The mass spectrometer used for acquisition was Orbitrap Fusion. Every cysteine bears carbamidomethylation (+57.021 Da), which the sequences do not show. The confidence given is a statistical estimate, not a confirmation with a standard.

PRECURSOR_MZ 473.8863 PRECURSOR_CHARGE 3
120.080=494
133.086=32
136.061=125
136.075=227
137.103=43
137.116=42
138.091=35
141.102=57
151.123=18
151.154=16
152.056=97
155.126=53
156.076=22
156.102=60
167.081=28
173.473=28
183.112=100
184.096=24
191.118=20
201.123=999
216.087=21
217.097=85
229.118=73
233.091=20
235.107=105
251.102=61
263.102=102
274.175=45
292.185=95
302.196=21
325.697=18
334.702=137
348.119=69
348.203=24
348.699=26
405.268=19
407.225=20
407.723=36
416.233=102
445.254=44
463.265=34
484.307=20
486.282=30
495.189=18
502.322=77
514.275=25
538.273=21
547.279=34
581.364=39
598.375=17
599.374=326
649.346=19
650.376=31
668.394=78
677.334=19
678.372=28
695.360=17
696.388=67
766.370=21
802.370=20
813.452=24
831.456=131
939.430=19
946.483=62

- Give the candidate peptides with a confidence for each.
  DLFDYS[Phospho]PPLHK[Label:13C(6)15N(2)]
Posterior probability: 99%

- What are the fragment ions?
  y(1) +K[Label:13C(6)15N(2)] at 155.126 | y(2) +H at 292.185 | y(3) +L at 405.268 | y(4) +P at 502.322 | y(5) +P at 599.374 | y(6) +S[Phospho] at 766.370 | b(2) +DL at 229.118 | y(1)-H2O at 137.116 | y(2)-H2O at 274.175 | y(4)-H2O at 484.307 | y(6)-H3PO4 at 668.394 | y(6)-H3PO4(2+) at 334.702 | y(7)-H3PO4 at 831.456 | y(7)-H3PO4(2+) at 416.233 | y(8)-H3PO4 at 946.483 | y(9)-H3PO4(2+) at 547.279 | a(2) at 201.123 | internal-FD-CO at 235.107 | internal-FD at 263.102 | internal-PLH at 348.203 | internal-PPLH at 445.254 | imm F at 120.080 | imm Y at 136.075

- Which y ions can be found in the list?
  y1, y2, y3, y4, y5 and y6.

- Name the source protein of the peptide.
  Bcl-2-associated transcription factor 1 (BCLAF1, Q9NYF8), residues 507 to 517.